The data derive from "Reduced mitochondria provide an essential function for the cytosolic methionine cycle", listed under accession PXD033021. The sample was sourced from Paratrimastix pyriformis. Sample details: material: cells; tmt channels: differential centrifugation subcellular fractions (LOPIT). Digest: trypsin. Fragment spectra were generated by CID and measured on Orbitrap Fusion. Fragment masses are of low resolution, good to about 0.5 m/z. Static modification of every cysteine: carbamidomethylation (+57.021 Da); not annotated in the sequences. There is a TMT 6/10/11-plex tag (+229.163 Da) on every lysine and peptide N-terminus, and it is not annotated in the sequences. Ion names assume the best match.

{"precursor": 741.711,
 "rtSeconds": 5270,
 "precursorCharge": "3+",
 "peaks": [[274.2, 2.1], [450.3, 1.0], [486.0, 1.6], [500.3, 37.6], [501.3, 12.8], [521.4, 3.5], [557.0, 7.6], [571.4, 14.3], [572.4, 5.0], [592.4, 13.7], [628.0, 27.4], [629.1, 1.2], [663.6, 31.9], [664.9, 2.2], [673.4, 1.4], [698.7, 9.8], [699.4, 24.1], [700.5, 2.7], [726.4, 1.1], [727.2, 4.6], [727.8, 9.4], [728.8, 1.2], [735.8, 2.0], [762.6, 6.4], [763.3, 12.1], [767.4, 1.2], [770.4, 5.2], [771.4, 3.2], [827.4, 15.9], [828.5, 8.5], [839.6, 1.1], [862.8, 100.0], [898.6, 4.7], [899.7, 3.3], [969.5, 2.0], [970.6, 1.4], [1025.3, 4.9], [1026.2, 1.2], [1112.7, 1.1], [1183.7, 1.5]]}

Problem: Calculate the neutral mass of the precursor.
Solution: The neutral mass is 2222.111 Da, from (m/z − 1.00728) × 3.

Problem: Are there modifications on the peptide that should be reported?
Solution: No.

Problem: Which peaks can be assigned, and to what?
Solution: {"b17^2": 862.8, "y4": 500.3, "b12^2": 663.6, "b11^2": 628.0, "y6": 699.4, "y8": 827.4, "y5": 571.4, "b10^2": 592.4, "y4 13C": 501.3, "b15^2": 763.3, "b13^2": 698.7, "y16^2 or b14^2": 727.8, "y8 13C": 828.5, "y5 13C": 572.4, "y9": 898.6, "y9 13C": 899.7, "y6 13C": 700.5, "y2": 274.2, "precursor-H2O^3": 735.8, "y10": 969.5, "b10": 1183.7}

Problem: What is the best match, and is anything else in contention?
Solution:
- EPQADEAAAAAAAGAQAPEVR (confidence 0.99)

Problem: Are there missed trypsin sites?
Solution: Count: 0.

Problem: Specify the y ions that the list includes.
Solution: y2, y4, y5, y6, y8, y9 and y10.